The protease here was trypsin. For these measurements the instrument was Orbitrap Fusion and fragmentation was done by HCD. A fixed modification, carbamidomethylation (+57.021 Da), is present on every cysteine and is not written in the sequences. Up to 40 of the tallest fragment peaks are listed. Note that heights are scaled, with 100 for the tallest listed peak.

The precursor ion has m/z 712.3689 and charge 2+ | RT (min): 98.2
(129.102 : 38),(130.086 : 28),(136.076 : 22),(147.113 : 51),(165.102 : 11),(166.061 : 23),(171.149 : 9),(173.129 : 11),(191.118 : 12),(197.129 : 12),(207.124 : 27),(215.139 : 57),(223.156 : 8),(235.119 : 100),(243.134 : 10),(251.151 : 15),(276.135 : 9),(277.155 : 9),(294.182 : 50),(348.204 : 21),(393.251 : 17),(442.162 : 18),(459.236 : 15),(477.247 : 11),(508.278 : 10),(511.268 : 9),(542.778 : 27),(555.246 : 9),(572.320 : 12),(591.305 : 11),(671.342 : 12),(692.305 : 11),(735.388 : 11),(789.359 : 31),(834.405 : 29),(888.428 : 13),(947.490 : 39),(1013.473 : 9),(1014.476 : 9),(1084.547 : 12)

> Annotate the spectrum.
y1 +K: 147.113
y2 +F: 294.182
y3 +V: 393.251
y4 +D: 508.278
y5 +Y: 671.342
y6 +Y: 834.405
y7 +L: 947.490
y8 +H: 1084.547
y8++: 542.778
y9++ +P: 591.305
b2 +EL: 243.134
b4 +PH: 477.247
y1-H2O: 129.102
y1-NH3: 130.086
y2-NH3: 277.155
b4-H2O: 459.236
b5-H2O: 572.320
b6-H2O: 735.388
b8-H2O: 1013.473
a2: 215.139
int PH-CO: 207.124
int HL-CO: 223.156
int PH: 235.119
int HL: 251.151
int LPH: 348.204
int YYD: 442.162
int PHLY: 511.268
int LYYD: 555.246
int PHLYYD: 789.359
imm(Y): 136.076
b8-H2O isotope: 1014.476

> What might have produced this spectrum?
ELPHLYYDVFK
Estimated probability: 0.99
Lower-ranked matches: none

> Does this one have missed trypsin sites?
Missed cleavages: none.

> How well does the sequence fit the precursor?
Error in ppm: +3.4 (calculated m/z 712.3665).